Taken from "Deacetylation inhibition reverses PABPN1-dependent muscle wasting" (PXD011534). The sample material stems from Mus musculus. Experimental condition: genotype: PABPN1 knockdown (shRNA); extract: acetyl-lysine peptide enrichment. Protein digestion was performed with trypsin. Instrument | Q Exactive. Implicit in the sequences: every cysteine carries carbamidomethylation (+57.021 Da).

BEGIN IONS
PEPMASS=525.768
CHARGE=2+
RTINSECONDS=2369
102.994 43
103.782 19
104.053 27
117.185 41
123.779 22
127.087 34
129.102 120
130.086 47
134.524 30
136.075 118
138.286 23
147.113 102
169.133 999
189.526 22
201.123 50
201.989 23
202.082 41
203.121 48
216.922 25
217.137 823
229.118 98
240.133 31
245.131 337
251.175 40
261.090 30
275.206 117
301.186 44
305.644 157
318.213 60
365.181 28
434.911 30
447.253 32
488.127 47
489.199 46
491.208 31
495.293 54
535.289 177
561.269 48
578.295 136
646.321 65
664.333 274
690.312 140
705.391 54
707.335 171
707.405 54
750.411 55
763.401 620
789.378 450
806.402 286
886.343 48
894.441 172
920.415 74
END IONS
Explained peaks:
y1 +K: 147.113
y2 +K(+43.01): 318.213
y3 +E: 447.253
y4 +M: 578.295
y5 +E: 707.335
y6 +V: 806.402
b2 +LM: 245.131
y1-H2O: 129.102
y1-NH3: 130.086
y2-NH3: 301.186
y4-NH3: 561.269
y5-NH3: 690.312
y6-NH3: 789.378
y7-NH3: 920.415
a2: 217.137
internal VE-CO: 201.123
internal VE: 229.118
internal EM: 261.090
internal VEME: 489.199
immonium M: 104.053
Top hit: LMVEMEK(+43.01)K
Probability correct: 90%
Runners-up: none close
Elemental formula: C44H79N11O14S2
Intensity explained: 47%
Cleavages seen: 6 of 7
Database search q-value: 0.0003
Protein: Creatine kinase M-type (Ckm, P07310)
Protein positions: 359-366
Protein's organism: Mus musculus
Order not shown by the fragments: L1-M2